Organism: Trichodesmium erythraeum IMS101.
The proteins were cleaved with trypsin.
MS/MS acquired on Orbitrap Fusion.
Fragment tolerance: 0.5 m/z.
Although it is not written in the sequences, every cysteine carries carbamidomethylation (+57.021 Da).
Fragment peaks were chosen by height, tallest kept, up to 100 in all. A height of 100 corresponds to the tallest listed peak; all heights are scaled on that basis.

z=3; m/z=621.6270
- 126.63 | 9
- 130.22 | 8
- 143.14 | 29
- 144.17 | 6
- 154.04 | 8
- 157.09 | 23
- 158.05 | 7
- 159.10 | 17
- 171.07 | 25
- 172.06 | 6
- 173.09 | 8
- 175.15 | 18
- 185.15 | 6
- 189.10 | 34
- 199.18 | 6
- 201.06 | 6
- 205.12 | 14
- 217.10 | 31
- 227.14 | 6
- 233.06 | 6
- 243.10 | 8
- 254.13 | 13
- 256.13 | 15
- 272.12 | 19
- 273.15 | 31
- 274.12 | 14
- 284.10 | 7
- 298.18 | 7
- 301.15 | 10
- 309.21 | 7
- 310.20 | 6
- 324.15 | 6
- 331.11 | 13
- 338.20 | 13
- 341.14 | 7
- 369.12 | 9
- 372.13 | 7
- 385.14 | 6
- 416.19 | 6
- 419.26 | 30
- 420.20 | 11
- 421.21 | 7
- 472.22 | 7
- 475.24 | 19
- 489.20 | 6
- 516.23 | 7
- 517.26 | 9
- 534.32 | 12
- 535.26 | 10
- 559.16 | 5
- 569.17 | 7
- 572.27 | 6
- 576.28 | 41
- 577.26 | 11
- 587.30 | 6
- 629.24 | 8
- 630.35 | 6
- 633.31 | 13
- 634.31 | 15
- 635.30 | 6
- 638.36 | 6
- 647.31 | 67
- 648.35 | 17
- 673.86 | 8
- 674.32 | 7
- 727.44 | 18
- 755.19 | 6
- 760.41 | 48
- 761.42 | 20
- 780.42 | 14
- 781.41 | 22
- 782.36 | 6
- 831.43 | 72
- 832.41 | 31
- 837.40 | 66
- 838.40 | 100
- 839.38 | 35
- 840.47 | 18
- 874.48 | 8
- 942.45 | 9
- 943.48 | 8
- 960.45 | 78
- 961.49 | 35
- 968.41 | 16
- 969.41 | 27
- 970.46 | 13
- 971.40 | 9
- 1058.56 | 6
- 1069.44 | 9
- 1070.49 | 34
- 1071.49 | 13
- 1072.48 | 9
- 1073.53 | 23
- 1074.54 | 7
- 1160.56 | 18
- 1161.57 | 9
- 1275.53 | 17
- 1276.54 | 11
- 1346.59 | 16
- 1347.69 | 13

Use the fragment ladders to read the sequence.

The precursor m/z of 621.6270 at charge 3+ translates to a neutral mass of 1861.859 Da.

We read the y series from the C-terminus, starting from water plus a proton (19.018):
y1 175.15: +156.13 = R
y2 338.20: +163.05 = Y
y3 475.24: +137.04 = H
y4 576.28: +101.04 = T
y5 647.31: +71.03 = A
y6 760.41: +113.10 = L/I
y7 831.43: +71.02 = A
y8 960.45: +129.02 = E
y9 1073.53: +113.08 = L/I
y10 1160.56: +87.03 = S
y11 1275.53: +114.97 = D
y12 1346.59: +71.06 = A
Between the last y ion and the whole peptide (MH+): 516.28 = residues not identified by this step

b ladder, starting at 1.007 for a proton, read from the N-terminus:
b2 217.10: +216.09 = a gap that may be D + T, or E + S (this step gives no order)
b3 331.11: +114.01 = N

b 331.11 plus y 1346.59 differs from the neutral mass plus two protons by 186.17 = W

From these steps alone: <216.09>NWADSLEALATHYR. Each L may be isoleucine.

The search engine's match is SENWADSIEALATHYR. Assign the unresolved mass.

SE weighs 216.075, for the gap of 216.09.
Whole peptide: calculated 1861.859 Da, measured 1861.859.

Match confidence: 99%
Assignments: 157.09 y1-H2O, 159.10 imm W, 175.15 y1, 189.10 a2, 217.10 b2, 324.15 y5++, 331.11 b3, 338.20 y2, 416.19 y7++, 475.24 y3, 489.20 a4, 559.16 y4-NH3, 576.28 y4, 577.26 y4 iso1, 638.36 y11++, 647.31 y5, 648.35 y5 iso1, 673.86 y12++, 760.41 y6, 761.42 y6 iso1, 831.43 y7, 832.41 y7 iso1, 942.45 y8-H2O, 960.45 y8, 961.49 y8 iso1, 1073.53 y9, 1074.54 y9 iso1, 1160.56 y10, 1161.57 y10 iso1, 1275.53 y11, 1276.54 y11 iso1, 1346.59 y12, 1347.69 y12 iso1